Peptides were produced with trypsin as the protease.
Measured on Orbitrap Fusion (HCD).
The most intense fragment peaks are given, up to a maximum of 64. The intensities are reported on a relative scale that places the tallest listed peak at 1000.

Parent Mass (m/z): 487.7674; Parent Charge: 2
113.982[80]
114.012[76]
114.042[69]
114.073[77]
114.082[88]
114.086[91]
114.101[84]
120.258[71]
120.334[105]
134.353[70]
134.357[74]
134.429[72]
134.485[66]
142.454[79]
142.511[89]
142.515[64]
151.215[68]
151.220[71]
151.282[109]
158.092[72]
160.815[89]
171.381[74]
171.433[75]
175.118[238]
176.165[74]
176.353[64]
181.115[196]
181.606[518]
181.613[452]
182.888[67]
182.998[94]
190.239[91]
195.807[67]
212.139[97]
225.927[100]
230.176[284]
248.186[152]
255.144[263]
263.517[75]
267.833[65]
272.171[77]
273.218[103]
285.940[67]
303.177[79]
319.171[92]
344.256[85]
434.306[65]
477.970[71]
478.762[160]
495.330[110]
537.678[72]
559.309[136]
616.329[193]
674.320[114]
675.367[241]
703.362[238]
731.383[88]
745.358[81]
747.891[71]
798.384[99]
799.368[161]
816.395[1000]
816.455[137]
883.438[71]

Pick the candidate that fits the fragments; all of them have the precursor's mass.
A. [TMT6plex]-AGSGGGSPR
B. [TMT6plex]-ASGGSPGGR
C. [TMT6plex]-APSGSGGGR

Answer A: [TMT6plex]-AGSGGGSPR.

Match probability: 0.99
Peaks accounted for:
255.144  y2-NH3
675.367  a7
175.118  y1
703.362  b7
616.329  b6
478.762  precursor-H2O++
559.309  b5
674.320  y8
272.171  y2
158.092  y1-NH3